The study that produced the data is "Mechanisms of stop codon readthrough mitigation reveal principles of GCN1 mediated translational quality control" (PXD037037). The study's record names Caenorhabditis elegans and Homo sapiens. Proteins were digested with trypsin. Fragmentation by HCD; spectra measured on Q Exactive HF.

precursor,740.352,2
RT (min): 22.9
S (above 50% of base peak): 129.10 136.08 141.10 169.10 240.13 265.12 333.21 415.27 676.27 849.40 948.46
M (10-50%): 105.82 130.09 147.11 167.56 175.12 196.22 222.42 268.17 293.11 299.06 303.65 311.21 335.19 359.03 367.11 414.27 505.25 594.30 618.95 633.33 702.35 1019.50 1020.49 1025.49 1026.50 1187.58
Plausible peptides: {"YEPAAVSEQGDK[Carboxymethyl]K": 0.75}
Precursor neutral mass: 1478.689 Da
Matched peaks: y1 = 147.11, y2 = 333.21, y4 = 505.25, y5 = 633.33, y7 = 849.40, y8 = 948.46, y9 = 1019.50, y11 = 1187.58, y11++ = 594.30, b2 = 293.11, y1-H2O = 129.10, y1-NH3 = 130.09, a2 = 265.12, internal PAA = 240.13, immonium Y = 136.08